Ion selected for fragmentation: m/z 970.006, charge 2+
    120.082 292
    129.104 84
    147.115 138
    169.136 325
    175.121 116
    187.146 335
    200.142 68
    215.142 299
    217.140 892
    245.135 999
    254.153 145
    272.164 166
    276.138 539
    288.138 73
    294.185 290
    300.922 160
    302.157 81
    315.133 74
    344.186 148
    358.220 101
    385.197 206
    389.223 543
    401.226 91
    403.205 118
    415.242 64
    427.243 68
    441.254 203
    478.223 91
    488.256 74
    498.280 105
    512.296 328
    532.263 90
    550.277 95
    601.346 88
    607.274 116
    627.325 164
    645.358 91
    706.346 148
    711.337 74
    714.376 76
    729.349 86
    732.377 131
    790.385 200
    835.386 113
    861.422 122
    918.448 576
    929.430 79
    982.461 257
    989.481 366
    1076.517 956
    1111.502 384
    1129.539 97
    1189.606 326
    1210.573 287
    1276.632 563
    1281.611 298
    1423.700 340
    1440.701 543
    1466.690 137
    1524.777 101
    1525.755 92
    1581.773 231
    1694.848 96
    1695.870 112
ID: IMLGTFSLSAGAYDAFFK (90%)
Bond coverage: 16 of 17
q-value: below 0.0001
Measured neutral mass: 1937.997 Da
Peak annotations:
    120.082 292 (imm. F)
    129.104 84 (y(1)-H2O)
    147.115 138 (y(1))
    169.136 325 (none)
    175.121 116 (none)
    187.146 335 (none)
    200.142 68 (none)
    215.142 299 (none)
    217.140 892 (a(2))
    245.135 999 (b(2))
    254.153 145 (int LGT-H2O)
    272.164 166 (int LGT)
    276.138 539 (none)
    288.138 73 (none)
    294.185 290 (y(2))
    300.922 160 (none)
    302.157 81 (int MLG)
    315.133 74 (none)
    344.186 148 (none)
    358.220 101 (b(3))
    385.197 206 (none)
    389.223 543 (none)
    401.226 91 (none)
    403.205 118 (int MLGT)
    415.242 64 (b(4))
    427.243 68 (none)
    441.254 203 (y(3))
    478.223 91 (none)
    488.256 74 (none)
    498.280 105 (b(5)-H2O)
    512.296 328 (y(4))
    532.263 90 (none)
    550.277 95 (none)
    601.346 88 (none)
    607.274 116 (none)
    627.325 164 (y(5))
    645.358 91 (b(6)-H2O)
    706.346 148 (none)
    711.337 74 (none)
    714.376 76 (none)
    729.349 86 (none)
    732.377 131 (b(7)-H2O)
    790.385 200 (y(6))
    835.386 113 (none)
    861.422 122 (y(7))
    918.448 576 (y(8))
    929.430 79 (none)
    982.461 257 (none)
    989.481 366 (y(9))
    1076.517 956 (y(10))
    1111.502 384 (none)
    1129.539 97 (none)
    1189.606 326 (y(11))
    1210.573 287 (none)
    1276.632 563 (y(12))
    1281.611 298 (none)
    1423.700 340 (y(13))
    1440.701 543 (none)
    1466.690 137 (none)
    1524.777 101 (none)
    1525.755 92 (none)
    1581.773 231 (y(15))
    1694.848 96 (y(16))
    1695.870 112 (none)
Likely also present: TLEEGQAVEFEVETSDR [z=2] - y(1) (175.12), b(2) (215.14), b(3) (344.19), y(5) (607.27), y(6) (706.35), b(7) (729.35), y(7) (835.39), y(8) (982.46), y(9) (1111.50), y(10) (1210.57), y(11) (1281.61), y(13) (1466.69)

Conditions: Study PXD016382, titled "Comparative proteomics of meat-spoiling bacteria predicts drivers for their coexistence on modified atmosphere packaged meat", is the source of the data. Conditions of this sample: material: bacterial cells; medium: meat simulation medium; time: exponential growth phase. Cleaved with trypsin. Fragmentation: HCD; instrument: Q Exactive HF-X.